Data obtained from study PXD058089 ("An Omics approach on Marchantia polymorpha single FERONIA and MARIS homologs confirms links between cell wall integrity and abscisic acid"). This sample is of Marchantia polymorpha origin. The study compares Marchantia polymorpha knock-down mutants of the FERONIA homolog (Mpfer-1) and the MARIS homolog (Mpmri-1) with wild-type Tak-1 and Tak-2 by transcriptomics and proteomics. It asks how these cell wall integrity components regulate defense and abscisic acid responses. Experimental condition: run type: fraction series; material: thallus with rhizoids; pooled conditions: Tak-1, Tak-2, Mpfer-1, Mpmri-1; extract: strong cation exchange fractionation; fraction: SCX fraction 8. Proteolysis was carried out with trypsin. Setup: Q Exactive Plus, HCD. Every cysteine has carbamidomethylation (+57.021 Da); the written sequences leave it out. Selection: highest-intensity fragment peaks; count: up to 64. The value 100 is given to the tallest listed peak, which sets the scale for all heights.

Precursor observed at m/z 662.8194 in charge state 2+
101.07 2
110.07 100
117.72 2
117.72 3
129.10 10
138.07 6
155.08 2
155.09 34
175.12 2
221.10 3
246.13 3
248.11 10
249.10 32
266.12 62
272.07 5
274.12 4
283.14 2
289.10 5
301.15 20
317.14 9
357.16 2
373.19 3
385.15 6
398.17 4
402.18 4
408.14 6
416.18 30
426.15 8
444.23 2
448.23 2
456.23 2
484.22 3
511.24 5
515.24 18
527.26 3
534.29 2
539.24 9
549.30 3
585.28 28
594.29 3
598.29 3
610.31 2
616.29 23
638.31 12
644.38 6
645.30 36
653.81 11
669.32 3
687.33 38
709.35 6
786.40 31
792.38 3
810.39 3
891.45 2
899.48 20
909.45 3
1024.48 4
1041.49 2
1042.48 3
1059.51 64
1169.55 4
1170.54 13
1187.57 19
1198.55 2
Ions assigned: H immonium at 110.07, y(10) at 1059.51, b(2) at 266.12, y(7) at 687.33, b(2)-NH3 at 249.10, y(8) at 786.40, y(4) at 416.18, y(11)-H2O 2+ at 585.28, y(6) at 616.29, y(3) at 301.15, y(9) at 899.48, y(11) at 1187.57, y(5) at 515.24, y(11)-NH3 at 1170.54, b(5) at 638.31, p-H2O 2+ at 653.81, b(2)-H2O at 248.11, y(1)-H2O at 129.10, b(4) at 539.24, b(3) at 426.15, b(3)-H2O at 408.14, b(6) at 709.35, a(4) at 511.24, int(QC) at 289.10, int(QCI) at 402.18, y(11)-H2O at 1169.55, b(9) at 1024.48, y(4)-H2O at 398.17, int(CI) at 274.12, b(7)-H2O at 792.38, b(7) at 810.39, y(6)-H2O at 598.29, y(10)-NH3 at 1042.48, y(11) 2+ at 594.29, b(8) at 909.45, int(CI-CO) at 246.13, int(CIV) at 373.19, y(7)-H2O at 669.32, a(5) at 610.31, b(8)-H2O at 891.45, int(CIVA) at 444.23, y(3)-H2O at 283.14, Q immonium at 101.07
Sequence: HQCIVATVDN[-17.0265]GK (75%); anything else (25%)